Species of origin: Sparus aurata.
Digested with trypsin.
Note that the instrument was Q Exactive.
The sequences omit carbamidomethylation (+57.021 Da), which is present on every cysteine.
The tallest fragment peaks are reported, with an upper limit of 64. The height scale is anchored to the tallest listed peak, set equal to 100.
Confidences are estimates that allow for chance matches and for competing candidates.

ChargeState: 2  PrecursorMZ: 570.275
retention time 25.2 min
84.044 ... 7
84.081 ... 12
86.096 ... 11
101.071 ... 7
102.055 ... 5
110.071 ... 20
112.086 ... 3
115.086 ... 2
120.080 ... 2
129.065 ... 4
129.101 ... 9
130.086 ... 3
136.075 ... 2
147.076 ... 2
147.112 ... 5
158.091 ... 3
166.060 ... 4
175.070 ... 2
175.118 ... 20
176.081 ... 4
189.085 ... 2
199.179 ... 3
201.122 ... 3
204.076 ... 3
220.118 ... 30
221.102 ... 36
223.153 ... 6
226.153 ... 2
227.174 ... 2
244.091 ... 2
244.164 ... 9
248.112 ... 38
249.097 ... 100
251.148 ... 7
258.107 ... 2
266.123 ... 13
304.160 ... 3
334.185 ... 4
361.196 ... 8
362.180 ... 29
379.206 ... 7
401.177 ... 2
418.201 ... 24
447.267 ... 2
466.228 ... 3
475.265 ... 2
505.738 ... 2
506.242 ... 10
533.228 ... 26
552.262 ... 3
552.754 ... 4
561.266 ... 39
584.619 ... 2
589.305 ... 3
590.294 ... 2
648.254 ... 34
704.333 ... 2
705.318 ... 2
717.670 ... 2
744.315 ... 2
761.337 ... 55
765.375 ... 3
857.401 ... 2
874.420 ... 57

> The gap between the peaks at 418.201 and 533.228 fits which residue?
Subtraction gives 115.027, which matches the residue mass of aspartate (D) (115.027).

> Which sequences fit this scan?
QHLLDDNER, very high

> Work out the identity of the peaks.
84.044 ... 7 imm E-18
84.081 ... 12 ?
86.096 ... 11 imm L/I
101.071 ... 7 a1
102.055 ... 5 imm E
110.071 ... 20 imm H
112.086 ... 3 imm R-17
115.086 ... 2 ?
120.080 ... 2 ?
129.065 ... 4 ?
129.101 ... 9 ?
130.086 ... 3 ?
136.075 ... 2 ?
147.076 ... 2 ?
147.112 ... 5 ?
158.091 ... 3 y1-17
166.060 ... 4 ?
175.070 ... 2 ?
175.118 ... 20 y1
176.081 ... 4 ?
189.085 ... 2 ?
199.179 ... 3 int(LL-28)
201.122 ... 3 ?
204.076 ... 3 ?
220.118 ... 30 ?
221.102 ... 36 ?
223.153 ... 6 int(HL-28)
226.153 ... 2 ?
227.174 ... 2 int(LL)
244.091 ... 2 int(NE)
244.164 ... 9 ?
248.112 ... 38 b2-18
249.097 ... 100 b2-17
251.148 ... 7 int(HL)
258.107 ... 2 ?
266.123 ... 13 b2
304.160 ... 3 y2
334.185 ... 4 ?
361.196 ... 8 b3-18
362.180 ... 29 b3-17
379.206 ... 7 b3
401.177 ... 2 y3-17
418.201 ... 24 y3
447.267 ... 2 ?
466.228 ... 3 ?
475.265 ... 2 b4-17
505.738 ... 2 ?
506.242 ... 10 y8(2+)
533.228 ... 26 y4
552.262 ... 3 ?
552.754 ... 4 ?
561.266 ... 39 parent-18(2+)
584.619 ... 2 ?
589.305 ... 3 b5-18
590.294 ... 2 b5-17
648.254 ... 34 y5
704.333 ... 2 b6-18
705.318 ... 2 b6-17
717.670 ... 2 ?
744.315 ... 2 y6-17
761.337 ... 55 y6
765.375 ... 3 ?
857.401 ... 2 y7-17
874.420 ... 57 y7